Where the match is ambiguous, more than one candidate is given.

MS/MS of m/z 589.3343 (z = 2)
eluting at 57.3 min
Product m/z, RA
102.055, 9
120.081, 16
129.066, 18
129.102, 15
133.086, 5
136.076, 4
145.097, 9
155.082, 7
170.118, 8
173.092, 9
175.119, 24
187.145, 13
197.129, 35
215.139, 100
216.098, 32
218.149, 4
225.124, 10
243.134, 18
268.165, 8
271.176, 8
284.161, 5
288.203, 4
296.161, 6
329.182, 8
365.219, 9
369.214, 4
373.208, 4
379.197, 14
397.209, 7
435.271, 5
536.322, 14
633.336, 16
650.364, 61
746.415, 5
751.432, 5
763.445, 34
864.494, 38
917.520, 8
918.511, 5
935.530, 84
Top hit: EIATINTFLR
Estimated confidence: high, 99%
Other candidates: nothing close
Formula: C53H88N14O16
Monoisotopic mass: 1176.6503 Da
Explained intensity: 78%
Bonds covered: 8 of 9
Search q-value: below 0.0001
Protein: Large ribosomal subunit protein uL29 (rpmC, A0A0B7GXN8)
Position in protein: 49-58
Observed mass: 1176.654 Da
Annotation:
175.119,y1
288.203,y2
435.271,y3
536.322,y4
650.364,y5
763.445,y6
864.494,y7
935.530,y8
243.134,b2
271.176,y2-17
633.336,y5-17
746.415,y6-17
917.520,y8-18
918.511,y8-17
225.124,b2-18
296.161,b3-18
397.209,b4-18
102.055,a1
215.139,a2
145.097,int. AT-28
155.082,int. AT-18
173.092,int. AT
216.098,int. NT
329.182,int. TIN
120.081,F immonium

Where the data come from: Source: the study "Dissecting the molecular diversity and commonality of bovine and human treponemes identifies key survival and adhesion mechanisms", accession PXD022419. The sample: material: cell pellet. The protease used was trypsin. The instrument in this experiment was Q Exactive.